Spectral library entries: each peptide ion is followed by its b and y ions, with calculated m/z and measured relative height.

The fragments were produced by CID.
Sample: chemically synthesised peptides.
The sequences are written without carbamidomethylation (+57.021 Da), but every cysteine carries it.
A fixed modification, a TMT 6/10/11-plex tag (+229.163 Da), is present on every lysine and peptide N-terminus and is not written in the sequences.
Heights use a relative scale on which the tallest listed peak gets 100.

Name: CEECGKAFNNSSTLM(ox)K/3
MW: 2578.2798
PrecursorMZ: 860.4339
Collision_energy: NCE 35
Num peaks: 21
376.276 25 y1
519.243 25 b2
611.802 75 b6(2+)
647.320 50 b7(2+)
648.286 100 b3
720.854 75 b8(2+)
777.876 100 b9(2+)
808.317 50 b4
824.475 50 y5
834.897 75 b10(2+)
878.413 50 b11(2+)
911.507 25 y6
921.929 50 b12(2+)
966.508 50 y13(2+)
972.453 50 b13(2+)
1028.995 75 b14(2+)
1095.550 25 y15(2+)
1102.513 25 b15(2+)
1139.593 25 y8
1222.596 25 b6
1293.633 25 b7

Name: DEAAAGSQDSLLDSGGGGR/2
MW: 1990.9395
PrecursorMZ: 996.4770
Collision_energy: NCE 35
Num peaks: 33
345.197 16 b1
346.183 3 y4
403.205 3 y5
474.240 25 b2
490.237 81 y6
517.249 4 y11(2+)
545.277 24 b3
605.264 10 y7
616.314 36 b4
687.351 28 b5
688.824 5 y15(2+)
718.348 8 y8
744.373 12 b6
831.405 14 b7
918.464 100 y10
959.463 8 b8
1033.491 8 y11
1074.490 83 b9
1161.549 12 y12
1248.582 10 y13
1274.606 10 b11
1305.603 34 y14
1376.640 25 y15
1387.690 13 b12
1447.677 15 y16
1502.717 77 b13
1518.714 18 y17
1589.749 3 b14
1646.771 2 b15
1647.757 17 y18
1703.792 1 b16
1760.814 2 b17
1817.835 4 b18

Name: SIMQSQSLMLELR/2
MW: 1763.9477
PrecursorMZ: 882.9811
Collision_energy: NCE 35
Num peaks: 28
288.203 39 y2
317.202 37 b1
417.246 10 y3
430.286 50 b2
431.247 6 y7(2+)
495.276 2 y8(2+)
530.330 23 y4
561.327 55 b3
602.821 2 y10(2+)
661.370 37 y5
668.342 2 y11(2+)
689.385 60 b4
724.884 3 y12(2+)
774.454 17 y6
776.417 18 b5
861.486 53 y7
904.476 23 b6
989.545 24 y8
991.508 29 b7
1076.577 80 y9
1104.592 49 b8
1204.635 64 y10
1235.633 51 b9
1335.676 100 y11
1348.717 31 b10
1448.760 37 y12
1477.759 83 b11
1590.843 28 b12

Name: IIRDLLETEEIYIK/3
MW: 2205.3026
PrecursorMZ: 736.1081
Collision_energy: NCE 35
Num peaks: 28
343.254 7 b1
364.237 13 b4(2+)
376.276 47 y1
456.338 3 b2
477.321 10 b6(2+)
489.360 47 y2
541.842 27 b7(2+)
562.824 3 y7(2+)
592.366 10 b8(2+)
612.439 3 b3
652.423 70 y3
656.887 33 b9(2+)
683.887 7 y9(2+)
721.409 100 b10(2+)
727.466 20 b4
765.507 20 y4
777.951 90 b11(2+)
859.482 57 b12(2+)
875.993 7 y12(2+)
894.550 13 y5
916.024 20 b13(2+)
932.535 3 y13(2+)
1023.592 3 y6
1082.677 3 b7
1124.640 7 y7
1312.767 7 b9
1441.810 7 b10
1554.894 3 b11

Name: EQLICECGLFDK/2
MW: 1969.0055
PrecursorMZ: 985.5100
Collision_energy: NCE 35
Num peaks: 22
359.213 19 b1
376.276 78 y1
487.271 4 b2
491.303 15 y2
600.355 4 b3
638.371 2 y3
685.836 9 y9(2+)
713.440 61 b4
808.477 25 y5
873.470 21 b5
968.507 30 y6
1002.513 27 b6
1097.550 21 y7
1162.543 16 b7
1219.565 12 b8
1257.581 76 y8
1332.649 23 b9
1370.665 38 y9
1479.717 15 b10
1483.749 18 y10
1594.744 100 b11
1611.807 14 y11

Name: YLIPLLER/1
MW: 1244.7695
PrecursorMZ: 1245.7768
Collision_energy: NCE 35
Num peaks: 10
393.234 18 b1
506.318 53 b2
619.402 100 b3
627.382 14 y5
716.454 3 b4
740.466 4 y6
829.539 20 b5
853.551 5 y7
942.623 23 b6
1071.665 61 b7

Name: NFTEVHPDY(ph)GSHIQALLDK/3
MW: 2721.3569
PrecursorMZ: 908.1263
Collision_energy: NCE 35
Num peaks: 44
344.213 5 b1
359.239 3 y4(2+)
376.276 57 y1
479.253 2 b6(2+)
491.303 23 y2
527.780 1 b7(2+)
583.858 5 y8(2+)
585.293 11 b8(2+)
592.329 7 b3
604.387 30 y3
655.885 1 y10(2+)
706.808 6 b9(2+)
717.471 32 y4
721.372 37 b4
735.319 8 b10(2+)
777.400 37 y11(2+)
778.835 13 b11(2+)
788.508 38 y5
820.440 48 b5
834.913 30 y12(2+)
847.364 46 b12(2+)
883.440 100 y13(2+)
916.567 24 y6
951.969 8 y14(2+)
957.499 70 b6
967.935 42 b14(2+)
1001.503 19 y15(2+)
1003.454 31 b15(2+)
1029.651 26 y7
1054.552 2 b7
1059.996 32 b16(2+)
1066.025 4 y16(2+)
1116.538 29 b17(2+)
1166.709 6 y8
1169.579 20 b8
1174.052 56 b18(2+)
1190.083 2 y18(2+)
1253.741 3 y9
1310.763 7 y10
1412.609 3 b9
1469.630 1 b10
1553.793 2 y11
1556.662 1 b11
1765.872 1 y13

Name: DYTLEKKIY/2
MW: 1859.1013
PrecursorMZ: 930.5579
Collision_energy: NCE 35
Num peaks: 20
345.197 11 b1
505.344 7 y4(2+)
508.260 5 b2
569.865 1 y5(2+)
604.850 3 b6(2+)
609.308 6 b3
626.407 3 y6(2+)
652.423 10 y3
676.931 7 y7(2+)
722.392 7 b4
758.463 100 y8(2+)
783.479 56 b7(2+)
840.021 97 b8(2+)
851.435 48 b5
1009.681 21 y4
1138.724 11 y5
1208.693 6 b6
1251.808 6 y6
1352.855 8 y7
1515.919 8 y8

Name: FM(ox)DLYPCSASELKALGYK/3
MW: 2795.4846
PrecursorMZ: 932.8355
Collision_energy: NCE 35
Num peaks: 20
376.276 20 y1
596.361 40 y3
625.915 20 y7(2+)
639.301 30 b3
709.445 20 y4
733.953 10 y9(2+)
752.385 10 b4
780.482 30 y5
915.448 60 b5
941.529 40 y13(2+)
1009.012 20 b13(2+)
1012.501 20 b6
1023.061 40 y14(2+)
1044.531 20 b14(2+)
1079.603 100 y15(2+)
1101.073 30 b15(2+)
1129.584 10 b16(2+)
1137.116 10 y16(2+)
1137.740 20 y6
1211.115 10 b17(2+)